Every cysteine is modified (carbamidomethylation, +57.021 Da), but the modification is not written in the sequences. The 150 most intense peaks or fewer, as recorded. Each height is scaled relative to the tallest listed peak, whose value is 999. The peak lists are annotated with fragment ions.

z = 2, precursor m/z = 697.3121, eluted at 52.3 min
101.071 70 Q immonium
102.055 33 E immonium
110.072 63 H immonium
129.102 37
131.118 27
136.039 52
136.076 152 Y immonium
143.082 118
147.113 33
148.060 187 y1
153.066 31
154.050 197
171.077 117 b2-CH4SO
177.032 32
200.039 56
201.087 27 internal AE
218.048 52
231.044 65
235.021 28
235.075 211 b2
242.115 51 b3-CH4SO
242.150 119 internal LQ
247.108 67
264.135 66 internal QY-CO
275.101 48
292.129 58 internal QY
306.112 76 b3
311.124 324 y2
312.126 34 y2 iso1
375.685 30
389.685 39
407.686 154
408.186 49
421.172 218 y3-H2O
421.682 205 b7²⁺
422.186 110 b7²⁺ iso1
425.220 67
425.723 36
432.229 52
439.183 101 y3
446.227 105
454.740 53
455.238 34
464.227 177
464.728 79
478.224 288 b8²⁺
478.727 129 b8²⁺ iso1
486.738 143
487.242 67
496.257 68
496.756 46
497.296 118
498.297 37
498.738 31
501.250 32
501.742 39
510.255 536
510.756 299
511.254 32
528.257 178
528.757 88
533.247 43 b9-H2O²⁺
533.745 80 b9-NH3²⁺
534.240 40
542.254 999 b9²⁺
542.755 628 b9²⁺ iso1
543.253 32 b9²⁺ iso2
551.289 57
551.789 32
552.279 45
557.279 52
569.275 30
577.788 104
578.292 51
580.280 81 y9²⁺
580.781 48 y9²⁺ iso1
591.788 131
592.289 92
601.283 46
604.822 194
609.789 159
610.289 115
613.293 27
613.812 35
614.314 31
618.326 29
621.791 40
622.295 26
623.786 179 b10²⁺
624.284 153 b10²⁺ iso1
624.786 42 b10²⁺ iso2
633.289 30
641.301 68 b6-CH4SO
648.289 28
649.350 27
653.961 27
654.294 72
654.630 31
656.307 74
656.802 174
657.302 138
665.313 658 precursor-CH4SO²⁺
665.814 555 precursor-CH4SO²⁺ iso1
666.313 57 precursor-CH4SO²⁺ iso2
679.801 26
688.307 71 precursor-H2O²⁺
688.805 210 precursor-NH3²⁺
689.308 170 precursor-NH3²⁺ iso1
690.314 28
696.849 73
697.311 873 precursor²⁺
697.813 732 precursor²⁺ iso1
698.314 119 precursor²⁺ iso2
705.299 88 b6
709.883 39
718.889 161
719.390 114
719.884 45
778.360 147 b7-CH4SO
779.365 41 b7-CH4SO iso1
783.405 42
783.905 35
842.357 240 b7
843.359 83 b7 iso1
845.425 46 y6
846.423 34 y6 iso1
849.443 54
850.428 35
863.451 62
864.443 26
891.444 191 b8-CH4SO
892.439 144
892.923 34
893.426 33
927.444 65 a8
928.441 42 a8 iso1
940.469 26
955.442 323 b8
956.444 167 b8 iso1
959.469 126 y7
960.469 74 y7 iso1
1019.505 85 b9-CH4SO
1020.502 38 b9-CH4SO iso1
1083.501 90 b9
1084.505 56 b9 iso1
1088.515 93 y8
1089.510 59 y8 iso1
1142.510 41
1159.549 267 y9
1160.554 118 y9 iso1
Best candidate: SM(ox)AENRHLQYE
Posterior probability: 99%
Mods: oxidation on M2
Elemental formula: C57H88N18O21S
Calculated mass: 1392.6092 Da
Precursor error: +0.3 ppm
Backbone bonds with an ion: 9 of 10
Source protein: Thiol S-methyltransferase TMT1B (TMT1B, Q6UX53)
Location: 110-120
Protein's organism: Homo sapiens
Residues whose order the peaks leave open: S1-M2

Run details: Sample origin: Homo sapiens. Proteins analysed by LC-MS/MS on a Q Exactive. Recorded for this sample: method: Q Exactive, LC-MS/MS. Ions fragmented via HCD.